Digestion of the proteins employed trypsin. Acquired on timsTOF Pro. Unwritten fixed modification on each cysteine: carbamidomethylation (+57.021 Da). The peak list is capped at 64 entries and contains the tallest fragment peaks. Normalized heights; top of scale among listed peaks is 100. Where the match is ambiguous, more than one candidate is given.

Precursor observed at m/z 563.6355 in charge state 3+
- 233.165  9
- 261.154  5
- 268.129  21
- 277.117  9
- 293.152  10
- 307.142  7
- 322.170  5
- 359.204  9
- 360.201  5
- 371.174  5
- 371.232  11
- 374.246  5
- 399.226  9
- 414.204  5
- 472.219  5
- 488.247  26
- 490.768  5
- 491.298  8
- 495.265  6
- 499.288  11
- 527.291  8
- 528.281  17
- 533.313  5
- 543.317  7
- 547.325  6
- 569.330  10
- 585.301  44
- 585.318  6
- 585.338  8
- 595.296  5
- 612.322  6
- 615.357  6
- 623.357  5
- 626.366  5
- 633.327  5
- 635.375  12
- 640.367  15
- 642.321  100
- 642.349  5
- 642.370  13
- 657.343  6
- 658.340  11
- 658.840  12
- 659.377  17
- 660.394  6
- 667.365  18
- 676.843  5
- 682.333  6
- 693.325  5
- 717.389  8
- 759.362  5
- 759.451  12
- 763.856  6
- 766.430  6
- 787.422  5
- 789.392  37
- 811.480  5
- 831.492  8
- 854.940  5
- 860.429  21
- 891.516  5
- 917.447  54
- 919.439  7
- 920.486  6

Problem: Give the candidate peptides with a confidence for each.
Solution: LFIPSTIGAFGPESPR
Chance of being right: 0.99
Other contenders: none close

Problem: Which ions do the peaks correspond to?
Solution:
m/z 642.321: y6
m/z 917.447: y9
m/z 585.301: y5
m/z 789.392: y7
m/z 488.247: y4
m/z 860.429: y8
m/z 659.377: b6
m/z 658.840: y13(2+) M+1
m/z 658.340: y13(2+)
m/z 293.152: y5(2+)
m/z 399.226: int. IPST
m/z 359.204: y3
m/z 233.165: a2
m/z 811.480: b8-18
m/z 374.246: b3

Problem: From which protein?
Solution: L-threonine 3-dehydrogenase, mitochondrial (JYZ213_LOCUS32070, A0A815DFY0, Adineta steineri), residues 134 to 149; it is shared, with other genes numbering 4.

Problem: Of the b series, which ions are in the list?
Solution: b3 and b6.

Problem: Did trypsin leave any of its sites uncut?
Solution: None were missed.